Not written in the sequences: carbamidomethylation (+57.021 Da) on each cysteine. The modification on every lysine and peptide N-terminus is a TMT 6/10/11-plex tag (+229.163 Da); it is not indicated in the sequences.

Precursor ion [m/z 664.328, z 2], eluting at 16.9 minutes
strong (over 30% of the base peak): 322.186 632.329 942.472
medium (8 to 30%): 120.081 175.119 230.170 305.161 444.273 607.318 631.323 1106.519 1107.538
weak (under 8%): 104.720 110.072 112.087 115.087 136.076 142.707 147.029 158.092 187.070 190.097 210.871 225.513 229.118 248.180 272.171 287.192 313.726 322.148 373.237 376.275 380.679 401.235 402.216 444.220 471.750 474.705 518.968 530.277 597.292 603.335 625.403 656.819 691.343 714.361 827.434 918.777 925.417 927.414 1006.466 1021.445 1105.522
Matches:
1) GNETM[Oxidation]LDFR (very strong, 99%)
Mods: oxidation on M5
Monoisotopic mass: 1326.6441 Da
Backbone bonds with an ion: 6 of 8
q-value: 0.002
Protein match: Transcription initiation factor TFIID subunit 5 (TAF5, Q5F3I7)
Protein positions: 278-286
Precursor neutral mass: 1326.641 Da
Order not fixed by the main ion series: M5-D7
Assignments:
R-NH3 immonium: 112.087
F immonium: 120.081
y1-NH3: 158.092
y1: 175.119
intact tag: 230.170
b1: 287.192
y2-NH3: 305.161
y2: 322.186
a2: 373.237
b2: 401.235
b3: 530.277
b4: 631.323
precursor-CH4SO++: 632.329
b5-CH4SO: 714.361
y7: 927.414
b7-CH4SO: 942.472
b7: 1006.466

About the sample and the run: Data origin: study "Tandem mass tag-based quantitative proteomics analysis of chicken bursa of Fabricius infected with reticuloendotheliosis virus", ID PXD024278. Taxon: Gallus gallus. Recorded for this sample: strain: specific-pathogen-free chicken; material: bursa of Fabricius; fraction: 8. The sample was digested using trypsin. Spectra were acquired by HCD fragmentation; the instrument was Q Exactive Plus.